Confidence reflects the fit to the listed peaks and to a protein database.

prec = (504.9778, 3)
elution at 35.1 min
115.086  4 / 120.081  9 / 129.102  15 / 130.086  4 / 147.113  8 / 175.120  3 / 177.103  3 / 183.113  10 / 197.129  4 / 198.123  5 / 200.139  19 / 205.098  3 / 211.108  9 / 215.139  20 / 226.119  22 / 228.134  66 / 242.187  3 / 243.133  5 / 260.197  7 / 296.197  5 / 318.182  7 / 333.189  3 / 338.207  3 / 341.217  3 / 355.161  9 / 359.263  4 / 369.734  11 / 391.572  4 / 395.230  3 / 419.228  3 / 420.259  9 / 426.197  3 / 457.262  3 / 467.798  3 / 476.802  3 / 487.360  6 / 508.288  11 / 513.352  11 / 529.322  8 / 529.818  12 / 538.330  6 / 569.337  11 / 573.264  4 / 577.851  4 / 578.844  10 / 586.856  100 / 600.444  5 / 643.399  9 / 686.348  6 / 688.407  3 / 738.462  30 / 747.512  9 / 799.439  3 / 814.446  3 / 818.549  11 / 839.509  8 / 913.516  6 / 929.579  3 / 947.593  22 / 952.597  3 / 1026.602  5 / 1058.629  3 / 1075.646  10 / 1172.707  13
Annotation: 586.856: y(10)(2+) | 228.134: b(2) | 226.119: PQ internal | 947.593: y(8) | 200.139: a(2) | 129.102: y(1)-H2O | 1172.707: y(10) | 529.818: y(9)-NH3(2+) | 818.549: y(7) | 1075.646: y(9) | 355.161: PQE internal | 420.259: b(4)-H2O | 211.108: b(2)-NH3 | 747.512: y(6) | 120.081: imm(F) | 643.399: y(11)(2+) | 529.322: y(9)-H2O(2+) | 147.113: y(1) | 260.197: y(2) | 686.348: PQEAFI internal | 487.360: y(4) | 538.330: y(9)(2+) | 198.123: PQ-CO internal | 600.444: y(5) | 130.086: y(1)-NH3 | 577.851: y(10)-H2O(2+) | 359.263: y(3) | 573.264: PQEAF internal | 391.572: y(10)(3+) | 341.217: b(3) | 1058.629: y(9)-NH3 | 426.197: PQEA internal | 929.579: y(8)-H2O | 242.187: y(2)-H2O
Putative peptide: INIPQEAFIKVLK 99%
Molecular formula: C72H121N17O18 | Precursor error: +2.7 ppm | Share of listed intensity explained: 68% | Bonds covered: 11 of 12 | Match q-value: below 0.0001 | Protein match: Elongation factor 4 (lepA, B2UQX7) | Protein positions: 584-596 | Taxon: Akkermansia muciniphila | Observed mass: 1511.912 Da

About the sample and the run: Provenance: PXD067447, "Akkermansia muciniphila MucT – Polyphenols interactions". The material is from Akkermansia muciniphila ATCC BAA-835. Cell pellets lysed by sonication in Tris buffer, proteins reduced, alkylated and trypsin digested; peptides analysed by nanoLC-MS/MS on an nLC1000 with an Orbitrap Exploris 480. Sample details: strain: MucT (ATCC BAA-835); material: cells; medium: basal medium; treatment: vehicle control; time: 12 h. Cleaved with trypsin. Which instrument and fragmentation? Orbitrap Exploris 480 and HCD.